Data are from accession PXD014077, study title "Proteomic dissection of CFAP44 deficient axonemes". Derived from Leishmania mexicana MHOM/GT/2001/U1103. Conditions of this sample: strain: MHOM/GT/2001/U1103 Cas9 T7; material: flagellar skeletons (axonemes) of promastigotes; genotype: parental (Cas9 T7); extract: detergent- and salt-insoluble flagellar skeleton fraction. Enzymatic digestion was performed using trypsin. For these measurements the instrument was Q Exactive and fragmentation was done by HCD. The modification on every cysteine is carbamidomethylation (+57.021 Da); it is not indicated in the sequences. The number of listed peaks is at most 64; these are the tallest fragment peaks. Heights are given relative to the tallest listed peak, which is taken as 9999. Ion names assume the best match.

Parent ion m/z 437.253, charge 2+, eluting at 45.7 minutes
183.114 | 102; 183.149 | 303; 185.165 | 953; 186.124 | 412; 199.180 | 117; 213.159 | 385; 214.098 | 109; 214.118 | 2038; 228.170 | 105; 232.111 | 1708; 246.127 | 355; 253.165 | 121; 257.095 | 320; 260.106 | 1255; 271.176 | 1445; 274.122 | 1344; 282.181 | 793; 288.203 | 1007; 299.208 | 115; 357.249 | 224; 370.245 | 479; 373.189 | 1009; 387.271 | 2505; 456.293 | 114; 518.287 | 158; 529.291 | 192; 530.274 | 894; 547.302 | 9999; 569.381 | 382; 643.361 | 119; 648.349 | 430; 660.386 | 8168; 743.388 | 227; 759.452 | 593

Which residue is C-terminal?
It is arginine (R).

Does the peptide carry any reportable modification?
No, none to report.

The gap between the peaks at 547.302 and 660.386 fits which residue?
The residue mass of leucine or isoleucine (L/I) is 113.084, which matches the gap of 113.084.

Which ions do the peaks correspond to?
185.165 = int(VL-CO); 186.124 = a3; 213.159 = int(VL); 214.118 = b3; 232.111 = int(CV-CO); 246.127 = int(LC-CO); 260.106 = int(CV); 271.176 = y2-NH3; 274.122 = int(LC); 288.203 = y2; 370.245 = y3-NH3; 373.189 = int(VLC); 387.271 = y3; 529.291 = y4-H2O; 530.274 = y4-NH3; 547.302 = y4; 643.361 = y5-NH3; 660.386 = y5; 759.452 = y6

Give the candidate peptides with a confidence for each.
{"GGVLCVLR": "almost certain"}

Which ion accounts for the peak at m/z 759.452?
The ion y6 gives the peak at m/z 759.452; it corresponds to the last 6 residues (VLCVLR), charge 1+.